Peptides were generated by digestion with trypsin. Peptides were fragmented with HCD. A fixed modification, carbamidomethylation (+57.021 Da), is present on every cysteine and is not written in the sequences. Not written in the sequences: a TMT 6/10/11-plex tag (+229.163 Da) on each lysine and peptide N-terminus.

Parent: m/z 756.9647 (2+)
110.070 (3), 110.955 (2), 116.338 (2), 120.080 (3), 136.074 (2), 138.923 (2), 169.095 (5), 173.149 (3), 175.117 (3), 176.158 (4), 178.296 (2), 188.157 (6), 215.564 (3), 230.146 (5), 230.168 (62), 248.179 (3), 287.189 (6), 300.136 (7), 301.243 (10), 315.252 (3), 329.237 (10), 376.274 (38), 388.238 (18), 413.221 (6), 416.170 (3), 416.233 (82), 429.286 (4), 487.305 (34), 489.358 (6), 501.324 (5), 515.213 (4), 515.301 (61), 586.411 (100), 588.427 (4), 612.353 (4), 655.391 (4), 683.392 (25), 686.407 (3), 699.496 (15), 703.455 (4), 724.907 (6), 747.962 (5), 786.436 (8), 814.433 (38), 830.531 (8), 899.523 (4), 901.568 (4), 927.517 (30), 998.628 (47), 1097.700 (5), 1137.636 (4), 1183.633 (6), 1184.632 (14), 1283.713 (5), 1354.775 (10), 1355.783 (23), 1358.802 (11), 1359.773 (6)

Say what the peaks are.
  376.274 y1
  489.358 y2
  586.411 y3
  699.496 y4
  830.531 y5
  901.568 y6
  998.628 y7
  1097.700 y8
  287.189 b1
  416.233 b2
  515.301 b3
  612.353 b4
  683.392 b5
  814.433 b6
  927.517 b7
  1137.636 b9
  388.238 a2
  487.305 a3
  655.391 a5
  786.436 a6
  899.523 a7
  747.962 p-H2O(2+)
  169.095 internal PA
  300.136 internal PAM
  413.221 internal PAML
  230.168 intact tag

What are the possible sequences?
GEVPAMLPLK
Assignment confidence: 99%

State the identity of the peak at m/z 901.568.
The ion at m/z 901.568 is y6, corresponding to the last 6 residues (AMLPLK), charge 1+.

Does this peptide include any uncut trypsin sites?
No missed sites.

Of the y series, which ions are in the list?
y1, y2, y3, y4, y5, y6, y7 and y8.